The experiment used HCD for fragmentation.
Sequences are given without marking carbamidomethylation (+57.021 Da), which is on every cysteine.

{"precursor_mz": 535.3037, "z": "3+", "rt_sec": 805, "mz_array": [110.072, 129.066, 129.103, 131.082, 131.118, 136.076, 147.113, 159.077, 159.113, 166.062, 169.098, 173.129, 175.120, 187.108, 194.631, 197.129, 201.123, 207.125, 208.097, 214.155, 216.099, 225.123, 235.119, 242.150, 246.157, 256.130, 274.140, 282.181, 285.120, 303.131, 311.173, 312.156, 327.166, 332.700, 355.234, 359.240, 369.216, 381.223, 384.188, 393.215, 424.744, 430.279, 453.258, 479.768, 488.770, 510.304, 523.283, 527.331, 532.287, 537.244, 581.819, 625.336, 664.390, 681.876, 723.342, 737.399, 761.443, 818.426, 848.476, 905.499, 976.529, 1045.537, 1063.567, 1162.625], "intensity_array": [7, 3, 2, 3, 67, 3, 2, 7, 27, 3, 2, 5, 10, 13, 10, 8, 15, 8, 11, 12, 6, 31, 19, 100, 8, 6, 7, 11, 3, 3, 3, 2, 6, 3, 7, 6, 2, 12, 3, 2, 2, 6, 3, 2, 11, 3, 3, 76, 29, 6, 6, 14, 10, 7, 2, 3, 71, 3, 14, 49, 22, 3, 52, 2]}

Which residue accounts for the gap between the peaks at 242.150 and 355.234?
A gap of 113.084 fits leucine or isoleucine (L/I), residue mass 113.084.

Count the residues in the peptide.
A total of 16 residues.

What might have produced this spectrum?
LQLSVSAGSPHPAIAR
Posterior probability: 99%
Alternatives: -

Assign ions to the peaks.
H immonium 110.072
AG internal 129.066
SA-CO internal 131.082
SA internal 159.077
SV-CO internal 159.113
PA internal 169.098
LS-CO internal 173.129
y1 175.120
SV internal 187.108
LS internal 201.123
y4-NH3++ 207.125
a2 214.155
SAG internal 216.099
b2-NH3 225.123
PH internal 235.119
b2 242.150
y2 246.157
SVS-H2O internal 256.130
SVS internal 274.140
PAI internal 282.181
SAGS internal 303.131
y6++ 332.700
b3 355.234
y3 359.240
y7++ 381.223
y8++ 424.744
y4 430.279
y9++ 453.258
y10-H2O++ 479.768
y10++ 488.770
y5-NH3 510.304
y11-H2O++ 523.283
y5 527.331
y11++ 532.287
y12++ 581.819
y13++ 625.336
y6 664.390
y14++ 681.876
y15-NH3++ 737.399
y7 761.443
y8 848.476
y9 905.499
y10 976.529
y11-H2O 1045.537
y11 1063.567
y12 1162.625

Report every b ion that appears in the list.
b2 and b3.

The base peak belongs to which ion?
That peak, m/z 242.150, is b2: the first 2 residues (LQ), charge 1+.

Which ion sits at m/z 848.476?
At m/z 848.476: y8, corresponding to the last 8 residues (SPHPAIAR), charge 1+.